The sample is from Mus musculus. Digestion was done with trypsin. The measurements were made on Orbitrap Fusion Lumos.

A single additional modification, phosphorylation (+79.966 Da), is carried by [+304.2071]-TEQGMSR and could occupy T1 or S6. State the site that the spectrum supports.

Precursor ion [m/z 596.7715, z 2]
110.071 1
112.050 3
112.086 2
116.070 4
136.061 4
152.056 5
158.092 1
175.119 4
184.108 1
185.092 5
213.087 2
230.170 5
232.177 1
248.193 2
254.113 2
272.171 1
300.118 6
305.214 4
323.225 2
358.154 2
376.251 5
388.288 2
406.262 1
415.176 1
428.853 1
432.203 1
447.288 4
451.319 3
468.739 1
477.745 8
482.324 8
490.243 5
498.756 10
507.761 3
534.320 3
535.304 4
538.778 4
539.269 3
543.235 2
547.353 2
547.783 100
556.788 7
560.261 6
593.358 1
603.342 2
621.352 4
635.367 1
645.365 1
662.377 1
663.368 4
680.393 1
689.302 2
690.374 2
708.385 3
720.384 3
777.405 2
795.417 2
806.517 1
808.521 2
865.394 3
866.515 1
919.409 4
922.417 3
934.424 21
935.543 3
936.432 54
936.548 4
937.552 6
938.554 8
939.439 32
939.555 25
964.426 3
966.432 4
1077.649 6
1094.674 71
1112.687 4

Localized to S6: [+304.2071]-TEQGMS[+79.9663]R. The signal assigned to b2+ at 535.304, b3+ at 663.368 and b4+ at 720.384 is compatible with S6 and not with T1.

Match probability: 99%
Annotated peaks:
175.119  y1+
406.262  b1+
535.304  b2+
663.368  b3+
720.384  b4+
158.092  y1-NH3+
432.203  y4-H3PO4+
560.261  y5-H3PO4+
689.302  y6-H3PO4+
635.367  a3+
547.783  parent-H3PO4++
112.086  imm(R-NH3)
305.214  tag ion